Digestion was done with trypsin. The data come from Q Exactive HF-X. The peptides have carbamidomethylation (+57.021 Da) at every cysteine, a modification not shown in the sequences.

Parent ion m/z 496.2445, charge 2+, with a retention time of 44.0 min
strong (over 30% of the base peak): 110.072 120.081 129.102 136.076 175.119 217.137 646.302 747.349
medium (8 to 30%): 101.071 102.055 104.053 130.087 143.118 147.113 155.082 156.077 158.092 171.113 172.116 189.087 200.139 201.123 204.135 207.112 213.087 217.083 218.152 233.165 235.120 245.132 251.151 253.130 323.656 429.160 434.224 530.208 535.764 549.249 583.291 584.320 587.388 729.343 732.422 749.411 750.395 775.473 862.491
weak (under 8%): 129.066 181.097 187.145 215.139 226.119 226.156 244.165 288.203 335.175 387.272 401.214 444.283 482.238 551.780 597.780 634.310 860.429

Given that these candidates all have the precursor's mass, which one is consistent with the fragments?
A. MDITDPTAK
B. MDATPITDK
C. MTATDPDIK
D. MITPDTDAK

Candidate D, MITPDTDAK.

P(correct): 0.99
What each peak is: y1 = 147.113, y2 = 218.152, y4 = 434.224, y5 = 549.249, y6 = 646.302, y6^2+ = 323.656, y7 = 747.349, y8 = 860.429, b2 = 245.132, y1-H2O = 129.102, y1-NH3 = 130.087, y2-H2O = 200.139, y2-NH3 = 201.123, y7-H2O = 729.343, a2 = 217.137, PDTD internal = 429.160, imm M = 104.053